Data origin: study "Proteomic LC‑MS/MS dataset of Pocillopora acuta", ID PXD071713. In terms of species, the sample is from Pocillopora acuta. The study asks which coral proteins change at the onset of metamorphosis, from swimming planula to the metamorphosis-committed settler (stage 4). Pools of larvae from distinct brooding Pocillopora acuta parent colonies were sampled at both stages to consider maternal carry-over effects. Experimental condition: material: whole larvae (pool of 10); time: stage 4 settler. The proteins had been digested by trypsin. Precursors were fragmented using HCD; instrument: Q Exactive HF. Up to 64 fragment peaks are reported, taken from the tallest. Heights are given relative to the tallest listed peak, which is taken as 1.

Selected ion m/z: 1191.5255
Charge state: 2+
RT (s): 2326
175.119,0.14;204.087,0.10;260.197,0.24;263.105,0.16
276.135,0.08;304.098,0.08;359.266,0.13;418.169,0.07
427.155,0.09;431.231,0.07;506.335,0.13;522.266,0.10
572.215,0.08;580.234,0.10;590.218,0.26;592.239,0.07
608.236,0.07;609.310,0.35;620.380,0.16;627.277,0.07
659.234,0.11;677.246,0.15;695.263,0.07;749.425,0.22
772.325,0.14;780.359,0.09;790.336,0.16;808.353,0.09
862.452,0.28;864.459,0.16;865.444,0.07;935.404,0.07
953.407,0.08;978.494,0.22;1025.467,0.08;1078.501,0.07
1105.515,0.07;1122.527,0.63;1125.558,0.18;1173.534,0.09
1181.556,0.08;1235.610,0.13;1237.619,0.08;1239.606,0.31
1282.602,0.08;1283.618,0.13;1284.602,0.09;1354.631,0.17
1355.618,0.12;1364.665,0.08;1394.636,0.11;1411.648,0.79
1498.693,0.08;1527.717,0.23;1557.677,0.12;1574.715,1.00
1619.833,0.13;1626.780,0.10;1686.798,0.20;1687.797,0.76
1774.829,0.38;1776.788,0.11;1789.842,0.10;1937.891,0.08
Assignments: 260.197: y2, 359.266: y3, 427.155: b6-H2O, 506.335: y4, 580.234: a7, 590.218: b7-H2O, 608.236: b7, 620.380: y5, 677.246: b8-H2O, 695.263: b8, 749.425: y6, 780.359: a9, 790.336: b9-H2O, 808.353: b9, 864.459: y7, 953.407: b10-H2O, 978.494: y8, 1105.515: y20 2+, 1125.558: y9, 1239.606: y10, 1354.631: y11, 1394.636: y12-NH3, 1411.648: y12, 1557.677: y13-NH3, 1574.715: y13, 1687.797: y14, 1774.829: y15, 1937.891: y16
Sequence: GDGTGGYSIYGDNFNDENFVLK
Estimated confidence: 99%
Elemental formula: C105H148N26O38; Calculated mass: 2381.0448 Da; Error: -3.5 ppm; Bonds covered: 16 of 21; Order not shown by the fragments: G1-D2, G3-G6, L21-K22